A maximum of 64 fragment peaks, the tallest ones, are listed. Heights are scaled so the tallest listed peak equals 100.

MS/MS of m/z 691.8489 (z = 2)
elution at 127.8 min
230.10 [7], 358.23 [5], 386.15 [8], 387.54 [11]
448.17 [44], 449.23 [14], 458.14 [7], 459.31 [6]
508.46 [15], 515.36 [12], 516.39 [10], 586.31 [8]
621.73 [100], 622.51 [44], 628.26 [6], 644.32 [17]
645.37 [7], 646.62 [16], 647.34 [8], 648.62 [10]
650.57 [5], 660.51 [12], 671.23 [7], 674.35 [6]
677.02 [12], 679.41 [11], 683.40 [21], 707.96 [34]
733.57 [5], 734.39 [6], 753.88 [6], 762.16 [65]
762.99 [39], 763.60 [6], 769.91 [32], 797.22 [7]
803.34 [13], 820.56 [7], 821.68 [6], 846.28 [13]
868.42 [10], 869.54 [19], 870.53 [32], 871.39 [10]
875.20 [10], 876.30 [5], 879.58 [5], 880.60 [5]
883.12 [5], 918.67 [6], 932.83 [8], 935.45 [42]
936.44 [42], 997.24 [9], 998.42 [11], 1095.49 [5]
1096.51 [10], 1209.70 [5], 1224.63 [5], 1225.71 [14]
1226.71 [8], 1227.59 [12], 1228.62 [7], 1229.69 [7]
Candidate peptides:
1) [+229.1629]-GVEAFSDC[+57.0215]LR - very high, 99%
Precursor mass error: -2.2 ppm
Intensity explained: 19%
Backbone bonds with an ion: 8 of 9
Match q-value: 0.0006
Source protein: D-beta-hydroxybutyrate dehydrogenase, mitochondrial (Bdh1, P29147)
Protein positions: 214-223
Neutral mass: 1381.683 Da
Termini: one end was not made by the enzyme
Fragment annotation: 358.23 = a2; 386.15 = b2; 448.17 = y3; 449.23 = y3 isotope; 515.36 = b3; 586.31 = b4; 733.57 = b5; 797.22 = y6; 820.56 = b6; 868.42 = y7; 935.45 = b7; 997.24 = y8; 1095.49 = b8; 1096.51 = y9

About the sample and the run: Taxon: Rattus norvegicus. The sample: strain: Han Wistar (RjHan:WI); time: 12 weeks on diet; diet: CDAA and CSAA animals mixed in one TMT plex. Digestion enzyme: trypsin. Recorded with CID fragmentation (instrument: Orbitrap Fusion Lumos). Fragments were measured at unit resolution, so match them within 0.5 m/z.